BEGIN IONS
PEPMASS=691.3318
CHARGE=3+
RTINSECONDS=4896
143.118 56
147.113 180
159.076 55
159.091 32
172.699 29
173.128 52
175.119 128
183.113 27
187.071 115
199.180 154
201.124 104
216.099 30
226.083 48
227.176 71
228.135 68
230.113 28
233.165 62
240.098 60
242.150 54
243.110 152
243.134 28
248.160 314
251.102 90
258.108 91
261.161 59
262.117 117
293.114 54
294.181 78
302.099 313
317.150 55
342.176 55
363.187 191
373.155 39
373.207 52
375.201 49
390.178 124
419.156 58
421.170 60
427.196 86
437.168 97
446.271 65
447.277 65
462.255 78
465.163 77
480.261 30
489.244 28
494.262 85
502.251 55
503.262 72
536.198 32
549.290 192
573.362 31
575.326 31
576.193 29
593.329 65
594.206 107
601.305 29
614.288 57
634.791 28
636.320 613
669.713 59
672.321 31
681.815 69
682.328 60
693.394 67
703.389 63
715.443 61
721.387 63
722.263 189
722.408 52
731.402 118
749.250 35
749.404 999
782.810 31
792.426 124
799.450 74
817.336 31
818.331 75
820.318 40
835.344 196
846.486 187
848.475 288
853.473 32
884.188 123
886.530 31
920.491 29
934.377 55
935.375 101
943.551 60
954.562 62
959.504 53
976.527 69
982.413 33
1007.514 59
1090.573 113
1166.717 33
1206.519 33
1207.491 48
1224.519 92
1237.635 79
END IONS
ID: ADDYEQIFNQVLSSVDTK
Confidence: 99%
Next best: none found
Modifications: none; Molecular formula: C90H138N22O34; Precursor mass error: -0.5 ppm; Explained intensity: 64%; Bonds covered: 16 of 17; Protein match: Sepiapterin reductase (PSYICH_LOCUS8808, A0A9P0D1P7); Location: 77-94; Species: Psylliodes chrysocephalus
Identified fragments: y1 (147.113) | a2 (159.076) | LS-CO internal (173.128) | LS-H2O internal (183.113) | b2 (187.071) | LS internal (201.124) | QV internal (228.135) | EQ-CO internal (230.113) | IF-CO internal (233.165) | EQ-H2O internal (240.098) | QI internal (242.150) | NQ internal (243.110) | y2 (248.160) | EQ internal (258.108) | IF internal (261.161) | FN internal (262.117) | YE internal (293.114) | b3 (302.099) | NQV internal (342.176) | y3 (363.187) | y7^2 (375.201) | FNQ internal (390.178) | YEQ internal (421.170) | a4 (437.168) | y4 (462.255) | b4 (465.163) | y9-NH3^2 (480.261) | FNQV internal (489.244) | QIFN internal (503.262) | DYEQ internal (536.198) | y5 (549.290) | b5-H2O (576.193) | b5 (594.206) | y6 (636.320) | b6 (722.263) | y7 (749.404) | b7-H2O (817.336) | b7 (835.344) | y8 (848.475) | y9-NH3 (959.504) | y9 (976.527) | b8 (982.413) | y10 (1090.573) | b10-NH3 (1207.491) | b10 (1224.519) | y11 (1237.635)

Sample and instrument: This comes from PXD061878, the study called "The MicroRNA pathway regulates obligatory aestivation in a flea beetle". Sample from Psylliodes chrysocephalus. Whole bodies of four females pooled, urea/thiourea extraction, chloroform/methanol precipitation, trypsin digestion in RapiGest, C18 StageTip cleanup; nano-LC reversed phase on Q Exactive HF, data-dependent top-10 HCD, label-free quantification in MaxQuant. Experimental condition: material: whole body, adult females (pool of 4). Cleavage enzyme: trypsin. The data were collected using HCD fragmentation.